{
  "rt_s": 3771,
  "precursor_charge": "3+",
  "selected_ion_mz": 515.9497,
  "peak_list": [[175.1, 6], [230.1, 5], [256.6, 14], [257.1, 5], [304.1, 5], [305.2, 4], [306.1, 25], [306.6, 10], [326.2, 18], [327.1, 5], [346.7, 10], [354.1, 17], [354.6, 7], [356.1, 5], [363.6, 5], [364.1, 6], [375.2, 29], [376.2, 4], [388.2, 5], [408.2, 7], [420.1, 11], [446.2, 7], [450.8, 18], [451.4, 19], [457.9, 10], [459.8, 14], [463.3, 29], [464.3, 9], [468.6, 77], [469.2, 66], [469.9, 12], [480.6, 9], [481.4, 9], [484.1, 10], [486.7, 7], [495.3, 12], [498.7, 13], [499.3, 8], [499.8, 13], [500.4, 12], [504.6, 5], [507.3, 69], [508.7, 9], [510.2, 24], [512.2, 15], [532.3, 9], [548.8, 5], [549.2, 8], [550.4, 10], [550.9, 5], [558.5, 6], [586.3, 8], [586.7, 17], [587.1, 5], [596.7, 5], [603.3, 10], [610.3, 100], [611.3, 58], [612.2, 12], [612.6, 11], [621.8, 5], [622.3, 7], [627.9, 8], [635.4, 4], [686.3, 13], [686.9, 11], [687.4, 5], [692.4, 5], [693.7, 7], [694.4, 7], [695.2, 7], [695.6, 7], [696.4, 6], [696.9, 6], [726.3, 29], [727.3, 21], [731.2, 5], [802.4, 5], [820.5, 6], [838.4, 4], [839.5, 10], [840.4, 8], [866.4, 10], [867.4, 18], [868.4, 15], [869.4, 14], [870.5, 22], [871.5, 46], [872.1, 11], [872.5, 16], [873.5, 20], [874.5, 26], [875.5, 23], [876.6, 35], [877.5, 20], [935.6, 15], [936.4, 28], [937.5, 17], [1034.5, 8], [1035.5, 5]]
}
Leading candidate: [+304.2071]-SAFPLDVHAER, 99%
Elemental formula: C63[13C]7H109N17[15N]2O20 | Precursor error: +0.1 ppm | Backbone bonds with an ion: 9 of 10 | Source protein: alpha-mannosidase (KY5_6388c, A0A291QIR7) | Location: 799-809 | Taxon: Streptomyces formicae
Fragment ions: 175.1: y1, 304.1: y2, 306.1: y5++, 363.6: y6++, 375.2: y3, 376.2: y3 iso1, 420.1: y7++, 463.3: b2, 464.3: b2 iso1, 469.2: y8++, 495.3: y4-NH3, 510.2: precursor-H2O+++, 512.2: y4, 586.3: b8++, 610.3: b3, 621.8: b9++, 686.3: b10++, 726.3: y6, 820.5: b5, 839.5: y7, 935.6: b6, 936.4: y8, 937.5: y8 iso1, 1034.5: b7, 1035.5: b7 iso1

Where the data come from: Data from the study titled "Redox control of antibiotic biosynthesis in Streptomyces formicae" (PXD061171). Species: Streptomyces formicae. Experimental condition: material: whole-cell biomass; medium: SFM agar; time: 5 days growth. Digestion enzyme: trypsin. Spectra were recorded on Orbitrap Eclipse using CID fragmentation. Fragment m/z values are accurate only to about 0.5.